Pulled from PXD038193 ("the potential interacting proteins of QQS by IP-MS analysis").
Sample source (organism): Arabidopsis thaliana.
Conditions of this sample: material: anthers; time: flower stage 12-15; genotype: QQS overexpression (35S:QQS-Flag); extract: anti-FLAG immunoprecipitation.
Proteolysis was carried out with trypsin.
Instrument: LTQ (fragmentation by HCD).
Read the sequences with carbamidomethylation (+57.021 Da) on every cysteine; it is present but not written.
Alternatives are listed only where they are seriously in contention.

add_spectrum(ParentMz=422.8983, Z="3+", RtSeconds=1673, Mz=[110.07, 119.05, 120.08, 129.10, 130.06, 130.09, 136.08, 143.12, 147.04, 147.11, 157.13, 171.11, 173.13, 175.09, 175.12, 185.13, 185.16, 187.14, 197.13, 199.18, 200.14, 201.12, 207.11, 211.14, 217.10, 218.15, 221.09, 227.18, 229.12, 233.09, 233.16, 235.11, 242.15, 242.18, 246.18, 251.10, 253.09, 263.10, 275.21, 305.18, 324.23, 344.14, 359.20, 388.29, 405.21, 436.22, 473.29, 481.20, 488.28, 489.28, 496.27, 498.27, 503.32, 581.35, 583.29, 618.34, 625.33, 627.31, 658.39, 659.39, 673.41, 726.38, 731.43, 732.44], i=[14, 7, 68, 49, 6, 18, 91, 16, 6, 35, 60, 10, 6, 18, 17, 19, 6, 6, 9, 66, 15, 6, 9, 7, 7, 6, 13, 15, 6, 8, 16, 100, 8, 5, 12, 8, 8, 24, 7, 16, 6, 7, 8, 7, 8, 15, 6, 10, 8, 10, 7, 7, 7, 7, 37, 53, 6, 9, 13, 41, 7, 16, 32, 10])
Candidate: NLTSEILHPSR (fair, 65%); or NITSEILHPSR (speculative, 20%)
The I/L forms fit the peaks equally well.
Measured neutral mass: 1265.673 Da
Peak annotations (top candidate): Imm-H = 110.07; y1 = 175.12; a2 = 200.14; y5^2 = 305.18; y3 = 359.20; y4 = 496.27